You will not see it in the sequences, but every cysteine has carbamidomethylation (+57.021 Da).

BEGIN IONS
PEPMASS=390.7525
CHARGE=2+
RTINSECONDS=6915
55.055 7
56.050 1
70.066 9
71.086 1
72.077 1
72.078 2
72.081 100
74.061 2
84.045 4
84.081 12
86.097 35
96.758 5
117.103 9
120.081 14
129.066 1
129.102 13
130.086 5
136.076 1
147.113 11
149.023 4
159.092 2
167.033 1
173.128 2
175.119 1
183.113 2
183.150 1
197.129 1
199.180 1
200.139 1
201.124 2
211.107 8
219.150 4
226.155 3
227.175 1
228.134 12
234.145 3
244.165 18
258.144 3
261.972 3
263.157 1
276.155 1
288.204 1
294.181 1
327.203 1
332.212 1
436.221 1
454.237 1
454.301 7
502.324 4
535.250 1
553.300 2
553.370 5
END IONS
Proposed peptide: VQVPLPK (80%)
Measured neutral mass: 779.490 Da
Ions assigned: 70.066 [imm. P], 72.081 [imm. V], 84.045 [imm. Q-NH3], 84.081 [imm. K-NH3], 86.097 [imm. L/I], 129.102 [y1-H2O], 130.086 [y1-NH3], 147.113 [y1], 197.129 [int(VP)], 200.139 [a2], 211.107 [b2-NH3], 226.155 [y2-H2O], 228.134 [b2], 244.165 [y2], 327.203 [b3], 454.301 [y4], 553.370 [y5]

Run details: The origin of the sample is Trichoplax sp. H2. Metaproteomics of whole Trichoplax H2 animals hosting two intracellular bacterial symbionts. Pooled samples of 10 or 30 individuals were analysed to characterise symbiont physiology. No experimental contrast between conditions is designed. The digest was prepared with trypsin. Instrument and fragmentation method: Q Exactive, HCD.